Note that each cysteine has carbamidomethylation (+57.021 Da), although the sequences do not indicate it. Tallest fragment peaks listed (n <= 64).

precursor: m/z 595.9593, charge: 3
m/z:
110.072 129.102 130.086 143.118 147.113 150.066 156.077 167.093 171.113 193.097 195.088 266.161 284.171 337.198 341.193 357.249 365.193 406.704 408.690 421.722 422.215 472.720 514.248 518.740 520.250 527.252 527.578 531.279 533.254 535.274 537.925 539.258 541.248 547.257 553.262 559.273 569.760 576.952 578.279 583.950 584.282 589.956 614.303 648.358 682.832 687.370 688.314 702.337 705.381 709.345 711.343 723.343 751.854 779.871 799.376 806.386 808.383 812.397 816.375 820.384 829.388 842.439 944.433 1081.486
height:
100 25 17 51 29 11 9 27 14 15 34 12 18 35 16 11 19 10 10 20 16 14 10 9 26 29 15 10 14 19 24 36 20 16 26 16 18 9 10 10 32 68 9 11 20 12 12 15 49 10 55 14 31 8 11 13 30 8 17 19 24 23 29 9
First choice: GLGHGHEQQHGLGHGHK - 99%
Modifications: none
Elemental formula: C75H112N30O22
Calculated mass: 1784.8567 Da
Matched intensity: 77%
Bonds covered: 15 of 16
Observed mass: 1784.856 Da
Peak labels: immonium H (110.072), y1-H2O (129.102), y1-NH3 (130.086), a2 (143.118), y1 (147.113), int GH-CO (167.093), b2 (171.113), int GH (195.088), y2-H2O (266.161), y2 (284.171), a4 (337.198), y3 (341.193), b4 (365.193), b8(2+) (408.690), y8(2+) (421.722), b5 (422.215), b9(2+) (472.720), y14(3+) (520.250), a6 (531.279), y5 (535.274), y15(3+) (539.258), b10(2+) (541.248), b6 (559.273), b11(2+) (569.760), y16(3+) (576.952), parent-H2O(3+) (589.956), y11(2+) (614.303), y6 (648.358), y12(2+) (682.832), b7 (688.314), y13-H2O(2+) (702.337), y7 (705.381), y13(2+) (711.343), b14(2+) (723.343), b15(2+) (751.854), y14(2+) (779.871), y15-H2O(2+) (799.376), y15(2+) (808.383), b8 (816.375), b16(2+) (820.384), y8 (842.439), b9 (944.433), b10 (1081.486)

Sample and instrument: The biological material was derived from Homo sapiens. Sample conditions: material: blood plasma. Acquired with HCD fragmentation.